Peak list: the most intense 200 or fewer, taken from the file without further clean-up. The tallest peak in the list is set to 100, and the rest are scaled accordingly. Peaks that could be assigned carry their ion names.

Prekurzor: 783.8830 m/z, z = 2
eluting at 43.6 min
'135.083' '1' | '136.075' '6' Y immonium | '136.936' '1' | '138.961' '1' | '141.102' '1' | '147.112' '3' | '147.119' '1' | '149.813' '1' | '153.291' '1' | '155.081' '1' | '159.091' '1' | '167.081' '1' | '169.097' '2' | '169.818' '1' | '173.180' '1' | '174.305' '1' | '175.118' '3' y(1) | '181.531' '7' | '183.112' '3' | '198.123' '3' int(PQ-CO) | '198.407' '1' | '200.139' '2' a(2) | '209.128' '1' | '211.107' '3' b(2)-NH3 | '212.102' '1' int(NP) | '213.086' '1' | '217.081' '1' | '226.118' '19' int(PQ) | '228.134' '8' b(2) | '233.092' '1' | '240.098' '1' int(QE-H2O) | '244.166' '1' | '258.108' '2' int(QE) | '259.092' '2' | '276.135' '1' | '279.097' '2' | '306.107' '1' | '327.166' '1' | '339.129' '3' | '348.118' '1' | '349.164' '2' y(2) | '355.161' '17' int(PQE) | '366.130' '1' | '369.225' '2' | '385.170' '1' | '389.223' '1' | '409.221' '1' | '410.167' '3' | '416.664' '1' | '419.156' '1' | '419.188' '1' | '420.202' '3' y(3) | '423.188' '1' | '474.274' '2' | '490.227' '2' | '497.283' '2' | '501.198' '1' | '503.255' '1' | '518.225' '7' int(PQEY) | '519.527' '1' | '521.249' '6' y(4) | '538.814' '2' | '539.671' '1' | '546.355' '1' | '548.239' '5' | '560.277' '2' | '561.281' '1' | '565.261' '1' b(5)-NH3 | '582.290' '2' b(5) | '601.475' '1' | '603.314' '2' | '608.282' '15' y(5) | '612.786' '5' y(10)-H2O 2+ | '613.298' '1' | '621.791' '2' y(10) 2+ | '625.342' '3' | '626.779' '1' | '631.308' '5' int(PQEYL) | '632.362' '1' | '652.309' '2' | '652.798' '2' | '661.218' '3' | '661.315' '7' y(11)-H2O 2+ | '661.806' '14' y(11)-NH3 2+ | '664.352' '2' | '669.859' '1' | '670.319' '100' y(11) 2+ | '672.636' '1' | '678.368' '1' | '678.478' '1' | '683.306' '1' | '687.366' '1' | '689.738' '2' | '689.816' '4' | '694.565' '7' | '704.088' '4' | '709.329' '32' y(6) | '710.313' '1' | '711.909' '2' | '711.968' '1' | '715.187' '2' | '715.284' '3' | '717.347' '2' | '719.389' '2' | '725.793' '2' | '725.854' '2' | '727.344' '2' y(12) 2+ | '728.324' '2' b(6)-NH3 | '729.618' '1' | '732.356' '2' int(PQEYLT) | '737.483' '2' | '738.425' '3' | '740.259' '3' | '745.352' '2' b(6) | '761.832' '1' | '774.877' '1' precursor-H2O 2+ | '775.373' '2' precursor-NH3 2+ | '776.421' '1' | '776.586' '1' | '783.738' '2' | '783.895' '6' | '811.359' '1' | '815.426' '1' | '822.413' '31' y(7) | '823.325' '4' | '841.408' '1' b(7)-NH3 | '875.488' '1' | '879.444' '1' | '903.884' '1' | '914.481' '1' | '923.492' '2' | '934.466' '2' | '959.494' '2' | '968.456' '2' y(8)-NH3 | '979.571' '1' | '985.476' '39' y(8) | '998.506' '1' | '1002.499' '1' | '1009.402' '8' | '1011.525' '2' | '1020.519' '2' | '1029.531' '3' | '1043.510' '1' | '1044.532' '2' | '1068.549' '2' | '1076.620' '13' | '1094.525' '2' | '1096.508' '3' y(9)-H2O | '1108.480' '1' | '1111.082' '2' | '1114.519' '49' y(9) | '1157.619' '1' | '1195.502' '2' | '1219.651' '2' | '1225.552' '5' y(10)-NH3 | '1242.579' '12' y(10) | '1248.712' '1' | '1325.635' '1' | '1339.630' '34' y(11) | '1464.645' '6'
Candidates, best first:
1. LNPQEYLTSTAC(+71.04)R: good, 90%
Modified residues: propionamide on C12 | Intensity explained: 66% | Backbone bonds with an ion: 12 of 12 | Order not shown by the fragments: none

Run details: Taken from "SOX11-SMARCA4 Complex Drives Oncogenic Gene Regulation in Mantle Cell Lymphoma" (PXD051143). Species: Homo sapiens. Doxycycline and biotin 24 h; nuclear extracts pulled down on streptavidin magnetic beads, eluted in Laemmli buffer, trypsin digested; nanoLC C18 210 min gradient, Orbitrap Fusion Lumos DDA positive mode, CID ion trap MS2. Experimental condition: strain: JVM2; material: nuclear protein extract; genotype: BioID2-SOX11 fusion; treatment: doxycycline 0.1 ug/mL and biotin 50 uM; time: 24 h; extract: streptavidin pull-down of biotinylated proteins. Proteins were proteolysed with trypsin. Data were collected with HCD fragmentation on Orbitrap Fusion Lumos.